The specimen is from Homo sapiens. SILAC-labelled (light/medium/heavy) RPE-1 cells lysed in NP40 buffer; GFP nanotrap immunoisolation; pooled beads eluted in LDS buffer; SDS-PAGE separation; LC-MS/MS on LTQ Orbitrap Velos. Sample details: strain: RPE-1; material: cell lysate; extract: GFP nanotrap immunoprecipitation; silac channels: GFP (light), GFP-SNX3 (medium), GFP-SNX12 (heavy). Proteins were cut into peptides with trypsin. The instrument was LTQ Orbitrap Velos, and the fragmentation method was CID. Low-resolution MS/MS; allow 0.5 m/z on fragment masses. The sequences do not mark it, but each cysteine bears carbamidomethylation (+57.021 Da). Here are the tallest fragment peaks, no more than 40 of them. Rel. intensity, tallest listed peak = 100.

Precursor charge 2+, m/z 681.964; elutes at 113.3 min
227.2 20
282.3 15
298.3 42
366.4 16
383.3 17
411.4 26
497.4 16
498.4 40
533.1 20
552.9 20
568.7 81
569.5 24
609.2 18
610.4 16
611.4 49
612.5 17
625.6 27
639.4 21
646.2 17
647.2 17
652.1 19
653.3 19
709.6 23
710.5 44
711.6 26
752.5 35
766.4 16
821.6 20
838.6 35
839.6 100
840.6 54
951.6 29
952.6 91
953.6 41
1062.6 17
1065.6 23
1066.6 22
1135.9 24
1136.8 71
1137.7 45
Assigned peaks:
m/z 498.4: y4
m/z 611.4: y5 +L
m/z 710.5: y6 +V
m/z 839.6: y7 +E
m/z 952.6: y8 +L
m/z 1065.6: y9 +L
m/z 1136.8: y10 +A
m/z 568.7: y10^2
m/z 625.6: y11^2 +I
m/z 227.2: b2 +LI
m/z 298.3: b3 +A
m/z 752.5: b7
m/z 821.6: y7-H2O
m/z 1062.6: b10-H2O
m/z 383.3: a4
m/z 411.4: y3 or b4
m/z 612.5: y5 isotope
m/z 711.6: y6 isotope
m/z 840.6: y7 isotope
m/z 953.6: y8 isotope
m/z 1137.7: y10 isotope
Best candidate: LIALLEVLSQK(+4)K(+4) (99%)
Elemental formula: C63H107[2H]8N15O17
Backbone bonds with an ion: 8 of 11
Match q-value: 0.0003
From protein: Filamin-A (FLNA, P21333)
Organism: Homo sapiens